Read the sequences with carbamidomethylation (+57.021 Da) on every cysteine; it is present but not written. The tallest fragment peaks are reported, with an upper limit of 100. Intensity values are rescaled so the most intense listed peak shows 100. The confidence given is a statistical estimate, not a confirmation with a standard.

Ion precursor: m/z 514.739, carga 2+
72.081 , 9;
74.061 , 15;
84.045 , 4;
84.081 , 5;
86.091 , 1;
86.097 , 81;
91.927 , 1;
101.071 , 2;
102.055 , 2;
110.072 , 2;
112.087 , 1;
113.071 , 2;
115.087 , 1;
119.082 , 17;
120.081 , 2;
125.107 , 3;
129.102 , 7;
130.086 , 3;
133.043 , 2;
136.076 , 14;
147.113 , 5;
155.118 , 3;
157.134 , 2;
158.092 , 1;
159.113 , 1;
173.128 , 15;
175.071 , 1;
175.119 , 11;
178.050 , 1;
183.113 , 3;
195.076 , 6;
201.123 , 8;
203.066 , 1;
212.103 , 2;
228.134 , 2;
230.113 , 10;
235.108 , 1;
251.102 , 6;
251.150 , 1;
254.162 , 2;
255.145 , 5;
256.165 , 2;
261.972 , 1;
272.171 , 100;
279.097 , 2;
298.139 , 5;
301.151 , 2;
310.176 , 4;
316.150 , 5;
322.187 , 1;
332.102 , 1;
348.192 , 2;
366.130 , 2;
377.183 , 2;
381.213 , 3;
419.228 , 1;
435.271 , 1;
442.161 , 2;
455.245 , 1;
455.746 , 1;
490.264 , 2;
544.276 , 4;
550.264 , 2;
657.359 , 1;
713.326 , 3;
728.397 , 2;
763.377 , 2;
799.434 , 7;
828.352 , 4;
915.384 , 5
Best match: LSDYYDPR
Confidence in the match: 99%
Lower-ranked matches: none
Monoisotopic mass: 1027.4611 Da; Intensity explained: 65%; Bonds covered: 6 of 7; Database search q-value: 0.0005; Species: Tepidanaerobacter acetatoxydans; Neutral mass: 1027.463 Da
Ion assignments:
86.097 imm L/I
112.087 imm R-NH3
136.076 imm Y
158.092 y1-NH3+
173.128 a2+
175.071 int(SD-CO)
175.119 y1+
183.113 b2-H2O+
201.123 b2+
203.066 int(SD)
251.102 int(DY-CO)
254.162 y2-H2O+
255.145 y2-NH3+
272.171 y2+
279.097 int(DY)
298.139 b3-H2O+
316.150 b3+
366.130 int(SDY)
442.161 int(DYY)
550.264 y4+
713.326 y5+
828.352 y6+
915.384 y7+

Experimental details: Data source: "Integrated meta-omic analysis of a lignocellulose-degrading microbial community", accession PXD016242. Sample details: organism: SEM1b microbial consortium (Ruminiclostridium thermocellum, Coprothermobacter proteolyticus, Methanothermobacter thermautotrophicus and others); material: cells from culture; medium: spruce cellulose medium; time: 13 h. Cleaved with trypsin. Acquisition details: instrument Q Exactive, fragmentation HCD.